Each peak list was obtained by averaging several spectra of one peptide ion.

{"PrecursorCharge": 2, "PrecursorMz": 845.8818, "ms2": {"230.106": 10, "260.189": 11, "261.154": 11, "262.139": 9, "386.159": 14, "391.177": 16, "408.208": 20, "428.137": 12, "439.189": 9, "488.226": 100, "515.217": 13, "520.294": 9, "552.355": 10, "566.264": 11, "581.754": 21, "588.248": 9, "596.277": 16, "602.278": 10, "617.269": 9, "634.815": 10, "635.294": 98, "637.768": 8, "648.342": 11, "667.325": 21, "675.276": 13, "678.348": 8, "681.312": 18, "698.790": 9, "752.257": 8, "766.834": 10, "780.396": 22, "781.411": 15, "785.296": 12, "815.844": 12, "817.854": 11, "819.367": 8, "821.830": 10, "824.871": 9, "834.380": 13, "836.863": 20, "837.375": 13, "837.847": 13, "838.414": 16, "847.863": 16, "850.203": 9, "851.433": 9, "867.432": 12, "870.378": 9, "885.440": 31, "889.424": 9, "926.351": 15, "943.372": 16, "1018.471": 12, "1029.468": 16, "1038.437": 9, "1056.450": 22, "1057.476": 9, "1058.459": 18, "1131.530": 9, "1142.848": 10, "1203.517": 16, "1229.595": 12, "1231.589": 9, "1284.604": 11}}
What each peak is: {"262.139": "y2 +DK", "391.177": "y3 +E", "488.226": "y4 +P", "635.294": "y5 +F", "885.440": "y7 +HI", "1229.595": "y10 +VNM", "766.834": "y13^2+ +GDM", "675.276": "b7", "943.372": "b9 +MH", "1056.450": "b10 +I", "1203.517": "b11 +F", "602.278": "b11^2+", "617.269": "y5-H2O", "867.432": "y7-H2O", "926.351": "b9-NH3", "1038.437": "b10-H2O", "836.863": "precursor-H2O^2+", "837.375": "precursor-NH3^2+", "261.154": "int IF"}
Match: GTGDMVNMHIFPEDK, probability 0.99
Elemental formula: C72H111N19O24S2
Theoretical neutral mass: 1689.7491 Da
Explained intensity: 45%
Backbone bonds with an ion: 9 of 14

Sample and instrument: Taxonomy: Zea mays. Fragmentation used: CID.